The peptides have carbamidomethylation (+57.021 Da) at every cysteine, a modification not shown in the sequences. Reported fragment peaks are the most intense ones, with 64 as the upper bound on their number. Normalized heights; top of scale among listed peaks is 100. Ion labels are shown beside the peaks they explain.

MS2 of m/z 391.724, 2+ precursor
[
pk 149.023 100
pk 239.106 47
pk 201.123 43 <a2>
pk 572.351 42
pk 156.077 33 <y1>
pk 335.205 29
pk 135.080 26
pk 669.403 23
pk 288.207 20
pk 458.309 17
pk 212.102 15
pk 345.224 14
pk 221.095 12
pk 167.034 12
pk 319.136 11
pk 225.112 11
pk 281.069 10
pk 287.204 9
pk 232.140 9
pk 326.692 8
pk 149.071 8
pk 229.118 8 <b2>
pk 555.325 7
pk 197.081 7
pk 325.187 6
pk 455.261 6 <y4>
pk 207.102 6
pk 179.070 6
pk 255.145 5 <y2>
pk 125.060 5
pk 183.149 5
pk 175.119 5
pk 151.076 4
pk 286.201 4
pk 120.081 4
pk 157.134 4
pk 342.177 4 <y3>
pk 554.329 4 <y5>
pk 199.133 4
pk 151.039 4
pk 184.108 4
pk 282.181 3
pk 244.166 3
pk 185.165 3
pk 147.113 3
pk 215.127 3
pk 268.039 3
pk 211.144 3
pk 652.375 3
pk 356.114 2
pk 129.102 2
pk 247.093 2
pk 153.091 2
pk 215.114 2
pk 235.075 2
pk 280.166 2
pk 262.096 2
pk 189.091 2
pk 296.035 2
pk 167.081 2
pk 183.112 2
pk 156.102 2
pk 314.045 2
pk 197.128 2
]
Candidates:
1) DLVLSVH, probability 70%
Precursor neutral mass: 781.433 Da

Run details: The sample was prepared from Homo sapiens. The proteins had been digested by trypsin. Tandem mass spectra were obtained on Q Exactive HF by means of HCD fragmentation.